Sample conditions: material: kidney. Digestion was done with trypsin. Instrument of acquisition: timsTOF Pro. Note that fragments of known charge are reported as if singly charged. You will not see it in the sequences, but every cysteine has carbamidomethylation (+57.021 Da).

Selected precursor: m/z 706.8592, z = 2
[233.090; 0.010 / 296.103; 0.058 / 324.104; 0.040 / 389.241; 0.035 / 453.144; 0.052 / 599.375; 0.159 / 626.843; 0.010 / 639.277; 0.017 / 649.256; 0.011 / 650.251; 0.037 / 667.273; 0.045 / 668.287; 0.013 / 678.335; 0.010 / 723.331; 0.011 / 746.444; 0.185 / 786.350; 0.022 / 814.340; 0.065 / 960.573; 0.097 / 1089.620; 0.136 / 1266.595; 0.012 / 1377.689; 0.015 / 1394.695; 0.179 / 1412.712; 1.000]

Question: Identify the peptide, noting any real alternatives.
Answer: CYEK(hib)FPLELK
Est. probability: 90%

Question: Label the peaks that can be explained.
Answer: 296.10 -> a2 | 324.10 -> b2 | 389.24 -> y3 | 453.14 -> b3 | 599.38 -> y5 | 626.84 -> y9^2 | 639.28 -> a4 | 649.26 -> b4-H2O | 650.25 -> b4-NH3 | 667.27 -> b4 | 746.44 -> y6 | 786.35 -> a5 | 814.34 -> b5 | 960.57 -> y7 | 1089.62 -> y8 | 1266.60 -> b9 | 1412.71 -> precursor

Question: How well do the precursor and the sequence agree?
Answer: Theoretical m/z = 706.8601, thus error = -1.3 ppm.

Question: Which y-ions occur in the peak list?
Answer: y3, y5, y6, y7, y8 and y9.

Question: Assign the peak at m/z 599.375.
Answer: For m/z 599.375, the assignment is y5: the last 5 residues (PLELK), charge 1+.

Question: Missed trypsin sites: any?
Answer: The peptide contains none.